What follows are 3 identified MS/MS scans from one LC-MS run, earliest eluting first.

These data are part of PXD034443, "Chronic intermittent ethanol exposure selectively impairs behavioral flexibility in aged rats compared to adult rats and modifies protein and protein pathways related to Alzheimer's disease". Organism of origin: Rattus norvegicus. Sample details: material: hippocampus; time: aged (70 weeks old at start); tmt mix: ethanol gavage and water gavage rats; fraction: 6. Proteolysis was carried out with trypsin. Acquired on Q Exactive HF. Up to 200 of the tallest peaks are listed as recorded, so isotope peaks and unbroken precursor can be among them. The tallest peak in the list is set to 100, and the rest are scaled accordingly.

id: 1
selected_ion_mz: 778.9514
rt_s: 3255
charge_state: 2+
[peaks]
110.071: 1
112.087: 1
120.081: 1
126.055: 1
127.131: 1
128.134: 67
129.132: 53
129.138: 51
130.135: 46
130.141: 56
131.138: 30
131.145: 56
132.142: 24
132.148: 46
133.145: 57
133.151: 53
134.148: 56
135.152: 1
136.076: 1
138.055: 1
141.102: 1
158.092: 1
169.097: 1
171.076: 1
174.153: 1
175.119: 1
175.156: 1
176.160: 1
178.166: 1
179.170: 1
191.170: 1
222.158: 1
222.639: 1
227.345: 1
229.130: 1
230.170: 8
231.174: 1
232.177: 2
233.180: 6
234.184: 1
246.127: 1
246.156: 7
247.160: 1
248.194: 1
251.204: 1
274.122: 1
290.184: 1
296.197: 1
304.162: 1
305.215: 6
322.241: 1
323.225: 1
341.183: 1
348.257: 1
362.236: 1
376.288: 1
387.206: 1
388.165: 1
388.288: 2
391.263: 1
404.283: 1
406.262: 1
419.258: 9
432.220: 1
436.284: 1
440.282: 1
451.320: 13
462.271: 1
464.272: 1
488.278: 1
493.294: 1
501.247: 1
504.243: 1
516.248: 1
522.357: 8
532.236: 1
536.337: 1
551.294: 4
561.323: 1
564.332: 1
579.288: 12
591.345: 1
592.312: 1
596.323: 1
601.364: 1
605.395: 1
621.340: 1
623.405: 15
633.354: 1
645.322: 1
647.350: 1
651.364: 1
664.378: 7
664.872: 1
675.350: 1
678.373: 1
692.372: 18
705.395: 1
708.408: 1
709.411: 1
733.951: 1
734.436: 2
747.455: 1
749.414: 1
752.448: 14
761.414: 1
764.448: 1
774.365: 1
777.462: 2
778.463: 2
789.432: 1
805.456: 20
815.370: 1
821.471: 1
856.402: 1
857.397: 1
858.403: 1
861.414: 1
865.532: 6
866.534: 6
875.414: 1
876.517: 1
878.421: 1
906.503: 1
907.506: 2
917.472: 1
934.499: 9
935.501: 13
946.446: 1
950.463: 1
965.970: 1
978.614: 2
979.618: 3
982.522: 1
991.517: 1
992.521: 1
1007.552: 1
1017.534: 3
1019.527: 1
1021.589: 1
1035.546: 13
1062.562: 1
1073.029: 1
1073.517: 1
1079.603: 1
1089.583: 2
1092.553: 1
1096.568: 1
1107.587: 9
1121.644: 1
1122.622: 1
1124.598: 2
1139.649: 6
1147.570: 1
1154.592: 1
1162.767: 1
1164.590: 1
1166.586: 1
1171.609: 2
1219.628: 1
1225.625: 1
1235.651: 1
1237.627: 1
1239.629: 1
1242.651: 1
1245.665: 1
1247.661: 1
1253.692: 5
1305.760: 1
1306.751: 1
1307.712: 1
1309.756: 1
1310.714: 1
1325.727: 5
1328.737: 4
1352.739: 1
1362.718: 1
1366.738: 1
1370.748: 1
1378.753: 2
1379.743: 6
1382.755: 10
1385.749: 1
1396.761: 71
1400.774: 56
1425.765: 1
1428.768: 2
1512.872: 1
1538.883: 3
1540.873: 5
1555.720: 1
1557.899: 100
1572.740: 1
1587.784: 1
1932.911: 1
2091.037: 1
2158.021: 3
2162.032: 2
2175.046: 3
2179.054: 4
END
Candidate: [TMTpro]-NC[Carbamidomethyl]LLETAK[TMTpro] [99%]
Calculated mass: 1555.8889 Da
Precursor mass error: -0.4 ppm
Explained intensity: 65%
Cleavages seen: 7 of 7
Neutral mass: 1555.888 Da
Fragment assignments: reporter ion (127.131); reporter ion (128.134); reporter ion (129.132); reporter ion (129.138); reporter ion (130.135); reporter ion (130.141); reporter ion (131.138); reporter ion (131.145); reporter ion (132.142); reporter ion (132.148); reporter ion (133.145); reporter ion (133.151); reporter ion (134.148); reporter ion (135.152); cleaved tag (305.215); internal C[Carbamidomethyl]LL (387.206); a1 (391.263); b1 (419.258); y1 (451.320); internal C[Carbamidomethyl]LLE (516.248); y2 (522.357); a2 (551.294); b2 (579.288); y3-H2O (605.395); y3 (623.405); a3 (664.378); b3-NH3 (675.350); b3 (692.372); y4-H2O (734.436); y4 (752.448); a4 (777.462); a4 iso1 (778.463); b4 (805.456); y5 (865.532); a5 (906.503); b5-NH3 (917.472); b5 (934.499); y6 (978.614); a6 (1007.552); b6-H2O (1017.534); b6 (1035.546)

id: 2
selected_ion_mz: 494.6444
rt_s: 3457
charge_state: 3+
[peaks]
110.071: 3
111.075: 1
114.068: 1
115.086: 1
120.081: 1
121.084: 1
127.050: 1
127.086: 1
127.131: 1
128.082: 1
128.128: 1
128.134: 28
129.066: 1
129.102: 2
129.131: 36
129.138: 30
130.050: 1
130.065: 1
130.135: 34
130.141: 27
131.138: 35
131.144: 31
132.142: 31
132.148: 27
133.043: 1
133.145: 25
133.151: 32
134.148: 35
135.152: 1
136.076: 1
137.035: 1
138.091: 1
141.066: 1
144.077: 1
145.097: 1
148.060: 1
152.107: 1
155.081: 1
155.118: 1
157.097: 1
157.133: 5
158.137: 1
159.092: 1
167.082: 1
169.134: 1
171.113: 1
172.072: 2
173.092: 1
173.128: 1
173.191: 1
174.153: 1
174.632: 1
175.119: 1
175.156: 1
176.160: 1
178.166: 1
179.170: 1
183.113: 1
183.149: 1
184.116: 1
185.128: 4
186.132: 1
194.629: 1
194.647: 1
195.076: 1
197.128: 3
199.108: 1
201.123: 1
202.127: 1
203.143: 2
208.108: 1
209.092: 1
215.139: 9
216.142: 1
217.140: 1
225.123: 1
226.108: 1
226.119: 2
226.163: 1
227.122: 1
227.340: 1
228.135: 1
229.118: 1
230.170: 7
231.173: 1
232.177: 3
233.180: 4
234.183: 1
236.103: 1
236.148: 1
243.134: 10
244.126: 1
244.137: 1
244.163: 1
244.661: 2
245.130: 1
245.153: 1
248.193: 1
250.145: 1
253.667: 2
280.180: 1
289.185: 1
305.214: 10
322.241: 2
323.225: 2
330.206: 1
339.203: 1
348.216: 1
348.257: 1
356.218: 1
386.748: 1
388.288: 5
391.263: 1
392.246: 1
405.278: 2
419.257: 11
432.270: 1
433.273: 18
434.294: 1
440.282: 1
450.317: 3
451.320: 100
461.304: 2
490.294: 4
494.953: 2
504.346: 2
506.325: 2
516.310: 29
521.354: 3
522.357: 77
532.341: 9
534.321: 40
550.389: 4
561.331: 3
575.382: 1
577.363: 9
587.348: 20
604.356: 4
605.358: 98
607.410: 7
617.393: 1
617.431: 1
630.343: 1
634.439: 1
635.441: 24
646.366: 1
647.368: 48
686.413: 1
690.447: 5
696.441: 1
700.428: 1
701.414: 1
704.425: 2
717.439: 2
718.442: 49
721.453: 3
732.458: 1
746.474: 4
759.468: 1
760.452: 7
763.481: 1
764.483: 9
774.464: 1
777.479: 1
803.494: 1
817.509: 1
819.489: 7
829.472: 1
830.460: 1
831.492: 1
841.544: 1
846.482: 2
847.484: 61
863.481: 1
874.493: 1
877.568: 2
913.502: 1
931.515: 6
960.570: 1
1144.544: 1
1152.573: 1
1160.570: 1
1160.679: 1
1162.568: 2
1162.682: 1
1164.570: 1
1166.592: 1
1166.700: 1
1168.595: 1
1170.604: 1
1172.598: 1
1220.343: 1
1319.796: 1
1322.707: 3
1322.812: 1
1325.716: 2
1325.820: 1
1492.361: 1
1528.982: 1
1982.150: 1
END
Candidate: [TMTpro]-QTALELAK[TMTpro] [99%]
Calculated mass: 1480.9110 Da
Precursor mass error: +0.2 ppm
Explained intensity: 81%
Cleavages seen: 7 of 7
Neutral mass: 1480.911 Da
Fragment assignments: reporter ion (127.131); reporter ion (128.128); reporter ion (128.134); reporter ion (129.131); reporter ion (129.138); reporter ion (130.135); reporter ion (130.141); reporter ion (131.138); reporter ion (131.144); reporter ion (132.142); reporter ion (132.148); reporter ion (133.145); reporter ion (133.151); reporter ion (134.148); reporter ion (135.152); internal TA-CO (145.097); internal TA-H2O (155.081); internal AL-CO (157.133); internal AL-CO iso1 (158.137); internal TA (173.092); internal AL (185.128); internal AL iso1 (186.132); internal LE-CO (215.139); internal LE-CO iso1 (216.142); internal LE-H2O (225.123); y1++ (226.163); internal LE (243.134); internal LE iso1 (244.137); cleaved tag (305.214); internal LEL (356.218); a1 (405.278); b1 (433.273); y1-NH3 (434.294); y1 (451.320); y2-H2O (504.346); a2 (506.325); b2-H2O (516.310); y2 (522.357); b2 (534.321); a3 (577.363); b3-H2O (587.348); b3 (605.358); y3-H2O (617.431); y3 (635.441); a4 (690.447); b4-H2O (700.428); b4-NH3 (701.414); b4 (718.442); y4-H2O (746.474); y4 (764.483); a5 (819.489); b5-H2O (829.472); b5-NH3 (830.460); b5 (847.484); y5 (877.568); b6 (960.570)

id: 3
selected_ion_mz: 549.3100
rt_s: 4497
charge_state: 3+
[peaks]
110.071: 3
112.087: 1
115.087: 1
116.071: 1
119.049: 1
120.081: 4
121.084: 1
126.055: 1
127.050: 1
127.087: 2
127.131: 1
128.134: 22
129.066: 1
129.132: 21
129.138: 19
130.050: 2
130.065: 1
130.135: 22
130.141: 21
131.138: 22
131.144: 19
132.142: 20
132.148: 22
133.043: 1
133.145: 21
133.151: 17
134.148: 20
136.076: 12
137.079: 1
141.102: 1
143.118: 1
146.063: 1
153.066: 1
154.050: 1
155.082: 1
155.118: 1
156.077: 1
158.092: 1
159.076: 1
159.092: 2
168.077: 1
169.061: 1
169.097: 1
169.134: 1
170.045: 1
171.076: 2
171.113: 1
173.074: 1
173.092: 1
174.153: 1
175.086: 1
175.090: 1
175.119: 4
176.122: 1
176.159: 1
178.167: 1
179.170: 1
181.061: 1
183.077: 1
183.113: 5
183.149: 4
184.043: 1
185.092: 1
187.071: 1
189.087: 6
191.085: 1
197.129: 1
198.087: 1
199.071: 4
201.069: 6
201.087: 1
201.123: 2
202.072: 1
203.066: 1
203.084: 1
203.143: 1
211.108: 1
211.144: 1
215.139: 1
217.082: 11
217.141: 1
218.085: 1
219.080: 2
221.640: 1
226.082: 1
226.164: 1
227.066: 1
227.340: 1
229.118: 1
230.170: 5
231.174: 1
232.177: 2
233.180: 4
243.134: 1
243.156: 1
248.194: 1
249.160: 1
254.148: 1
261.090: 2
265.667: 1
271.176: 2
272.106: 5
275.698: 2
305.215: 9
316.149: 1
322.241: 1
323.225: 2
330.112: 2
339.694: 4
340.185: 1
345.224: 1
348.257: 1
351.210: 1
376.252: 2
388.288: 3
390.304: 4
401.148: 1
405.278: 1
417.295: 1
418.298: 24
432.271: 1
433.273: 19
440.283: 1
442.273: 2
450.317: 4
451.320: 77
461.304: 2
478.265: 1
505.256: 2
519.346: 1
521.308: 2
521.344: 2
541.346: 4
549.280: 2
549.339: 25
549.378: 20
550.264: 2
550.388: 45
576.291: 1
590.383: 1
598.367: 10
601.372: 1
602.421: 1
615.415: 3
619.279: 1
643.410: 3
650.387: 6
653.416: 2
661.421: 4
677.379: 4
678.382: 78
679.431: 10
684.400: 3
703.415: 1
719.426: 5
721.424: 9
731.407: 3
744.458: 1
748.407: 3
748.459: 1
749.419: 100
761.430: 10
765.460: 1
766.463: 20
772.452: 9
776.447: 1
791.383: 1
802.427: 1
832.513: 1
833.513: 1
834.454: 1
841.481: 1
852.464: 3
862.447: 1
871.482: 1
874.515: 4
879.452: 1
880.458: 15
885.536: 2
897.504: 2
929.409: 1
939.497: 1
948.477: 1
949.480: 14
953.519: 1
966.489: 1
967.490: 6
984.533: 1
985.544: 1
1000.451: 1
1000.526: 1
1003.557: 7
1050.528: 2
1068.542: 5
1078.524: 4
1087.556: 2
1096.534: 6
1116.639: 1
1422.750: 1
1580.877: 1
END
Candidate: [TMTpro]-LMEAMSEVK[TMTpro] [99%]
Calculated mass: 1644.9076 Da
Precursor mass error: +0.3 ppm
Explained intensity: 68%
Cleavages seen: 7 of 8
Neutral mass: 1644.908 Da
Fragment assignments: reporter ion (127.131); reporter ion (128.134); reporter ion (129.132); reporter ion (129.138); reporter ion (130.135); reporter ion (130.141); reporter ion (131.138); reporter ion (131.144); reporter ion (132.142); reporter ion (132.148); reporter ion (133.145); reporter ion (133.151); reporter ion (134.148); internal EA-CO (173.092); internal AM-CO (175.090); internal EA-H2O (183.077); internal SE-CO (189.087); internal MS-CO (191.085); internal SE-H2O (199.071); internal MS-H2O (201.069); internal EA (201.087); internal EV-CO (201.123); internal MS-H2O iso1 (202.072); internal AM (203.084); internal EV-H2O (211.108); internal SE (217.082); internal SE iso1 (218.085); internal MS (219.080); y1++ (226.164); internal EV (229.118); internal ME (261.090); y2++ (275.698); cleaved tag (305.215); internal SEV (316.149); a1 (390.304); b1 (418.298); y1 (451.320); a2 (521.344); a3 (650.387); y3-H2O (661.421); b3 (678.382); y3 (679.431); a4 (721.424); b4-H2O (731.407); y4-H2O (748.459); b4 (749.419); y4 (766.463); a5 (852.464); b5-H2O (862.447); b5 (880.458); y5 (897.504); a6 (939.497); b6-H2O (949.480); b6 (967.490); a7 (1068.542); b7-H2O (1078.524); b7 (1096.534)